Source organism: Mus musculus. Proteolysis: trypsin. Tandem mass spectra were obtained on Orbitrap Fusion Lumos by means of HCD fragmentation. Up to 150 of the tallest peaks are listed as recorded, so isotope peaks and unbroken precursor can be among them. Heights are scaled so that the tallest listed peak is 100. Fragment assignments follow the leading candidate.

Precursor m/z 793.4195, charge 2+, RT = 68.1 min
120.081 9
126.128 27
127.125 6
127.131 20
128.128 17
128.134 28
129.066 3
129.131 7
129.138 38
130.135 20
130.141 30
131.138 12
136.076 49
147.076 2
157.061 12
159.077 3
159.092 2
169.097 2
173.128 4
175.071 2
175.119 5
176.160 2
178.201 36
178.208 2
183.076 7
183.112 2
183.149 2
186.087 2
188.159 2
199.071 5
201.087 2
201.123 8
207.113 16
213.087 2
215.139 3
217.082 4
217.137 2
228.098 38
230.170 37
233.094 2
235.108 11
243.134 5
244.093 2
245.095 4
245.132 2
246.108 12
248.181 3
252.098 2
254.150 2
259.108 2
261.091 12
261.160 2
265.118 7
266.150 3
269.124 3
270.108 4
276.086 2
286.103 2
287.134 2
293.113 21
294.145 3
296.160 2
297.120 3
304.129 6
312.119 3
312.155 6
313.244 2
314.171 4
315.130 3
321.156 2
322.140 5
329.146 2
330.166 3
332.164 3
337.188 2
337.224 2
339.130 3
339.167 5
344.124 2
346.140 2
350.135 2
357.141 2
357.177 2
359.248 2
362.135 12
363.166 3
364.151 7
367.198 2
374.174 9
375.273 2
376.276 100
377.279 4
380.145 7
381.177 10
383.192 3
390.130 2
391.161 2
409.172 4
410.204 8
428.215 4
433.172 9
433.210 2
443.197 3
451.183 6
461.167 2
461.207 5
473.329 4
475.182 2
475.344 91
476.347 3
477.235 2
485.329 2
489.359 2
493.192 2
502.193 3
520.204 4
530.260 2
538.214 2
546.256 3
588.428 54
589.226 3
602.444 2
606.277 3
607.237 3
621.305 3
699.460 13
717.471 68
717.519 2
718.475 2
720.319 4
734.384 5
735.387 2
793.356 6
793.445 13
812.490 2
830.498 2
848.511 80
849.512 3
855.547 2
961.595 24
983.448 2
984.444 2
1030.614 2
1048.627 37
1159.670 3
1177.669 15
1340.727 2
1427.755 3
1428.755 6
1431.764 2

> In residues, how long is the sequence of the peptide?
Number of residues: 12.

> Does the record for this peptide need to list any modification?
Yes. Modification list: a TMT 6/10/11-plex tag on K12.

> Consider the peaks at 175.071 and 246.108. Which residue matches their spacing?
A residue mass of 71.037, that of alanine (A), matches the observed gap of 71.037.

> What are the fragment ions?
376.276 y1+, 475.344 y2+, 588.428 y3+, 717.471 y4+, 848.511 y5+, 961.595 y6+, 1048.627 y7+, 1177.669 y8+, 1340.727 y9+, 175.071 b2+, 246.108 b3+, 409.172 b4+, 538.214 b5+, 359.248 y1-NH3+, 699.460 y4-H2O+, 830.498 y5-H2O+, 1030.614 y7-H2O+, 157.061 b2-H2O+, 228.098 b3-H2O+, 391.161 b4-H2O+, 520.204 b5-H2O+, 607.237 b6-H2O+, 720.319 b7-H2O+, 147.076 a2+, 381.177 a4+, 159.077 int(SA), 173.128 int(SL-CO), 183.112 int(SL-H2O), 199.071 int(ES-H2O), 201.123 int(SL), 207.113 int(AY-CO), 215.139 int(EI-CO), 217.082 int(ES), 217.137 int(LM-CO), 233.094 int(ME-CO), 235.108 int(AY), 243.134 int(EI), 245.132 int(LM), 261.091 int(ME), 265.118 int(YE-CO), 293.113 int(YE), 304.129 int(SAY-H2O), 312.155 int(ESL-H2O), 322.140 int(SAY), 330.166 int(ESL), 332.164 int(SLM), 346.140 int(AYE-H2O), 362.135 int(YES-H2O), 364.151 int(AYE), 374.174 int(LME), 380.145 int(YES), 451.183 int(SAYE), 461.207 int(ESLM), 136.076 imm. Y, 230.170 whole tag, 126.128 tag reporter, 127.125 tag reporter, 127.131 tag reporter, 128.128 tag reporter, 128.134 tag reporter, 129.131 tag reporter, 129.138 tag reporter, 130.135 tag reporter, 130.141 tag reporter, 131.138 tag reporter, 377.279 y1+ iso1, 476.347 y2+ iso1, 718.475 y4+ iso1, 849.512 y5+ iso1

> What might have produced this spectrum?
SSAYESLMEIVK[TMT6plex]
Confidence: 99%
Alternative assignments: none